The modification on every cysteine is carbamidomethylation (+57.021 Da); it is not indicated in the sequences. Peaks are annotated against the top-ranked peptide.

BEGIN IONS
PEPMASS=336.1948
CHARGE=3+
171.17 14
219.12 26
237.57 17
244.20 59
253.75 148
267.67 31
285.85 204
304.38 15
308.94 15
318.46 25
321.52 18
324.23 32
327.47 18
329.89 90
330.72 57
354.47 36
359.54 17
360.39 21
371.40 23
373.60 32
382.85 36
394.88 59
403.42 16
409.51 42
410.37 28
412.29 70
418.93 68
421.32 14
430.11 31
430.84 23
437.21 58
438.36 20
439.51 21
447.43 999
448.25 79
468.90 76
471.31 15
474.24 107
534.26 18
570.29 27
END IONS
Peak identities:
* 570.29 = y(5)
* 285.85 = y(5)++
* 418.93 = y(7)++ +EH
* 447.43 = y(8)++ +G
* 437.21 = b(4)
* 219.12 = b(4)++
* 267.67 = b(5)++ +P
* 430.84 = b(8)++ +NVL
* 438.36 = b(4) iso1
Proposed peptide: IGEHPNVLK
Chance of being right: 0.99
Modifications: none | Formula: C45H75N13O13 | Monoisotopic mass: 1005.5607 Da | Precursor error: +1.8 ppm | Share of listed intensity explained: 54% | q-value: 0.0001 | Precursor neutral mass: 1005.563 Da | Residues whose order the peaks leave open: E3-H4, N6-L8

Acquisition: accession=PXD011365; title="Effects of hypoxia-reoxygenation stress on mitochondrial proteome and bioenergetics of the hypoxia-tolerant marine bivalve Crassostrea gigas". Species of origin: Magallana gigas. Conditions of this sample: material: gill mitochondria; extract: phosphoprotein-enriched mitochondrial proteins. The proteins had been digested by trypsin. Fragments were measured at unit resolution, so match them within 0.5 m/z.